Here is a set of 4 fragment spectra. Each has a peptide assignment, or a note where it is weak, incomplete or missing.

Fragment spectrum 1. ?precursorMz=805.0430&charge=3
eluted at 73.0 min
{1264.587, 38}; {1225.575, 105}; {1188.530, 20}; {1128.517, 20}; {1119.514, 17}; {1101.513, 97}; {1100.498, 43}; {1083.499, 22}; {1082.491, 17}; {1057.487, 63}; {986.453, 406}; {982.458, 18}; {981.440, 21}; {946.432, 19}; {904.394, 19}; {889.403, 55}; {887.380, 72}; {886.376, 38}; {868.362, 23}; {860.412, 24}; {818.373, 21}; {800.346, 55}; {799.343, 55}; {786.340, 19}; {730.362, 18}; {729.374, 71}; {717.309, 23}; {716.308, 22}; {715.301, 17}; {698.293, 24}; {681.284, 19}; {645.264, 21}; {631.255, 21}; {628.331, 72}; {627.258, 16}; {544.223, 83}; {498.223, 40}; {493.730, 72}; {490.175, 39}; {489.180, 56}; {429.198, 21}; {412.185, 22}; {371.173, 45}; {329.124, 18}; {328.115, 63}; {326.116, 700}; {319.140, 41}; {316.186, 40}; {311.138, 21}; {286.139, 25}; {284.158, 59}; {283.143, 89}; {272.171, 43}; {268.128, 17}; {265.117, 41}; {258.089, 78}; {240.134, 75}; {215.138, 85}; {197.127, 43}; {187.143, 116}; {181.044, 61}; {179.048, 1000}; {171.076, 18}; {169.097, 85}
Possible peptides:
  TITPC[Carbamidomethyl]ISSPC[Carbamidomethyl]APAAPC[Carbamidomethyl]TPC[Carbamidomethyl]VPR, probability 0.99
Ion assignments: 187.143: a2, 197.127: b2-H2O, 215.138: b2, 240.134: internal APA, 272.171: y2, 316.186: b3, 329.124: internal PC[Carbamidomethyl]A, 371.173: internal PC[Carbamidomethyl]I, 493.730: y8^2, 628.331: y5, 729.374: y6, 860.412: b8, 889.403: y7, 986.453: y8, 1057.487: y9, 1128.517: y10, 1188.530: b11, 1225.575: y11

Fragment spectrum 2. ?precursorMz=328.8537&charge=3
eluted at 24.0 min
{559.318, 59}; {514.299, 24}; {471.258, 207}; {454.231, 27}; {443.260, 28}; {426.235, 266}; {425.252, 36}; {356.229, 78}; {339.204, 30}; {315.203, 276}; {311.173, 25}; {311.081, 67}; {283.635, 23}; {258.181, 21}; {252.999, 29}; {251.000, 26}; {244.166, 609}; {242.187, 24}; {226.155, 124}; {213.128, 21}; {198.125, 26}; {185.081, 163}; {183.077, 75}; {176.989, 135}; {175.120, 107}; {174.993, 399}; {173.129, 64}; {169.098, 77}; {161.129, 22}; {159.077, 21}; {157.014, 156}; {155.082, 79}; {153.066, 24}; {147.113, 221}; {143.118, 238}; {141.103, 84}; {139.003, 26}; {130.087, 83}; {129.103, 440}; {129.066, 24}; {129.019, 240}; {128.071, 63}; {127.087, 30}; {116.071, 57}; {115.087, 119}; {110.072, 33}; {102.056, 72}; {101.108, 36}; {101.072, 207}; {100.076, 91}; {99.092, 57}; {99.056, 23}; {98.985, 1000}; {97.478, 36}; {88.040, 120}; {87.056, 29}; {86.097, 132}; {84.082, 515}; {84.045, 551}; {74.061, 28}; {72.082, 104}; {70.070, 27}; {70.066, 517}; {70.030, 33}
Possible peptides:
  KLNDAQAPK, probability 0.99
Ion assignments: 70.066: imm P, 74.061: y1^2, 84.045: imm Q-NH3, 84.082: imm K-NH3, 86.097: imm L/I, 87.056: imm N, 88.040: imm D, 101.072: imm Q, 101.108: a1, 129.103: y1-H2O, 130.087: y1-NH3, 147.113: y1, 226.155: y2-H2O, 242.187: b2, 244.166: y2, 315.203: y3, 339.204: b3-NH3, 356.229: b3, 425.252: y4-H2O, 426.235: y4-NH3, 443.260: y4, 454.231: b4-NH3, 471.258: b4, 514.299: y5

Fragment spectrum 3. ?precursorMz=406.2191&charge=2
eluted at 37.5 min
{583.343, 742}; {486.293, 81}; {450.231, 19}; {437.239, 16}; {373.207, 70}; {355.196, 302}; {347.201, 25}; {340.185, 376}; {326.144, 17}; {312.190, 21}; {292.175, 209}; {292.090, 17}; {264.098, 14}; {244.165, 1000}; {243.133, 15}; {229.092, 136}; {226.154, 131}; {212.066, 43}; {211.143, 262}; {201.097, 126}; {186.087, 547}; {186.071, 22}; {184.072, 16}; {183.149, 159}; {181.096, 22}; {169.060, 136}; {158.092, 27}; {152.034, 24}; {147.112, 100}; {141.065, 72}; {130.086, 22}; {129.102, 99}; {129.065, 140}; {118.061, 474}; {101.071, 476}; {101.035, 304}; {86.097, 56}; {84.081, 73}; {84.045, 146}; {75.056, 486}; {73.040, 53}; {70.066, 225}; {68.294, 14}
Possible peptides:
  NNPLEPK, probability 0.99
Ion assignments: 70.066: imm P, 84.045: imm E-H2O, 84.081: imm K-NH3, 86.097: imm L/I, 129.102: y1-H2O, 130.086: y1-NH3, 147.112: y1, 183.149: internal PL-CO, 201.097: a2, 211.143: internal PL, 212.066: b2-NH3, 226.154: y2-H2O, 229.092: b2, 243.133: internal LE, 244.165: y2, 292.175: y5^2, 326.144: b3, 340.185: internal PLE, 355.196: y3-H2O, 373.207: y3, 437.239: internal PLEP, 486.293: y4, 583.343: y5

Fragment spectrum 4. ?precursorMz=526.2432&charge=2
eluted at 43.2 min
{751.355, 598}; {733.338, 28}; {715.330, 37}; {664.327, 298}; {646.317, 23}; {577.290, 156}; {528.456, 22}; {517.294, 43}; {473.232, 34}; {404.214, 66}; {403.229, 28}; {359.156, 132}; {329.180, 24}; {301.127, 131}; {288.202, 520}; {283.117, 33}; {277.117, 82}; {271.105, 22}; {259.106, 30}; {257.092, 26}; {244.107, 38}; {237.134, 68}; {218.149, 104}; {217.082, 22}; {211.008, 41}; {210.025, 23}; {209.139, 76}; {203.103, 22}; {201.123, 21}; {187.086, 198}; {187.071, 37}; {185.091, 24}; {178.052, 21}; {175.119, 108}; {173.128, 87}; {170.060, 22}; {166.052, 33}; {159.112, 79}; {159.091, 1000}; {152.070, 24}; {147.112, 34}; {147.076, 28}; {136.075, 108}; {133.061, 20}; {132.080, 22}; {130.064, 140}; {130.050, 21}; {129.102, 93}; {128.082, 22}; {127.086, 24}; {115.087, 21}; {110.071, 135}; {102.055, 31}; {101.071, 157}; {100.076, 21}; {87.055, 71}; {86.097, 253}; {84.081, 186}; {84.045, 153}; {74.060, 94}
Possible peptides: not identified

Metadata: Organism: Homo sapiens. Affinity purification of the copper chaperones COX11, COX19 and PET191 from HEK293T cells, followed by LC-MS/MS, to identify their interacting proteins in cytochrome c oxidase assembly. A rabbit IgG immunoprecipitation serves as the negative control. Peptides were generated by digestion with trypsin. The instrument was LTQ Orbitrap.